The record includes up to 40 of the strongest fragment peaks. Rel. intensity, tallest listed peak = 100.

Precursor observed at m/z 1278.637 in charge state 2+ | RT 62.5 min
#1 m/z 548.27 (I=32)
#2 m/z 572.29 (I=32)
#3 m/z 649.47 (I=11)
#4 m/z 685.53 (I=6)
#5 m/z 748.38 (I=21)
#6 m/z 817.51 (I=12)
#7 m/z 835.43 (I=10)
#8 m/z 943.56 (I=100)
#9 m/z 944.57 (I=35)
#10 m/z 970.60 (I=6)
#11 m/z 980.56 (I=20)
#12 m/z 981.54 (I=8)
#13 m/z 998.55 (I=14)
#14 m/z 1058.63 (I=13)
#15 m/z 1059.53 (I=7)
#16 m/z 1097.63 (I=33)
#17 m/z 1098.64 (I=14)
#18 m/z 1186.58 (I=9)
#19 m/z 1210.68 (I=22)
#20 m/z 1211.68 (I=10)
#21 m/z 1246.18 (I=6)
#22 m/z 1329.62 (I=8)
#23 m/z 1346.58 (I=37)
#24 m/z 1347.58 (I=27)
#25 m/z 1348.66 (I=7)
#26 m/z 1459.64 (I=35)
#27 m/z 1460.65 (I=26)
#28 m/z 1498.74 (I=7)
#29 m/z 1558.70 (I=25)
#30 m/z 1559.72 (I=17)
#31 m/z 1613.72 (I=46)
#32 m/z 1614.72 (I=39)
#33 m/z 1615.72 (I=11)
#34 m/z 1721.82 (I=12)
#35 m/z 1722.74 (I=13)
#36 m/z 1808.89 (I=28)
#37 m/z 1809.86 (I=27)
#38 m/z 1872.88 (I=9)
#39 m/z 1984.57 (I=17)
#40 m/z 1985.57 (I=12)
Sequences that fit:
* [+304.2054]-AGDTVSYVIC[+57.0215]QDGSNLPATQR	confident, 99%
Residues whose order the peaks leave open: A1-D3, G13-N15, P17-R21
Assigned peaks: 572.29 -> y5 | 685.53 -> y6 | 943.56 -> y9 | 1058.63 -> y10 | 1186.58 -> y11 | 1346.58 -> y12 | 1459.64 -> y13 | 1558.70 -> y14 | 1721.82 -> y15 | 1808.89 -> y16 | 548.27 -> b3 | 649.47 -> b4 | 748.38 -> b5 | 835.43 -> b6 | 998.55 -> b7 | 1097.63 -> b8 | 1210.68 -> b9 | 1498.74 -> b11 | 1613.72 -> b12 | 1329.62 -> y12-NH3 | 817.51 -> b6-H2O | 980.56 -> b7-H2O | 970.60 -> a7 | 944.57 -> y9 M+1 | 981.54 -> b7-H2O M+1 | 1059.53 -> y10 M+1 | 1098.64 -> b8 M+1 | 1211.68 -> b9 M+1 | 1347.58 -> y12 M+1 | 1460.65 -> y13 M+1 | 1559.72 -> y14 M+1 | 1614.72 -> b12 M+1 | 1722.74 -> y15 M+1 | 1809.86 -> y16 M+1

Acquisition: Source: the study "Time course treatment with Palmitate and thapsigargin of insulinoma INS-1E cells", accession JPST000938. The origin of the sample is Rattus rattus. The sample: material: INS-1E insulinoma cells; strain: INS-1E. enzyme=trypsin. Acquisition details: instrument LTQ Orbitrap Velos, fragmentation CID. Fragments were measured at unit resolution, so match them within 0.5 m/z.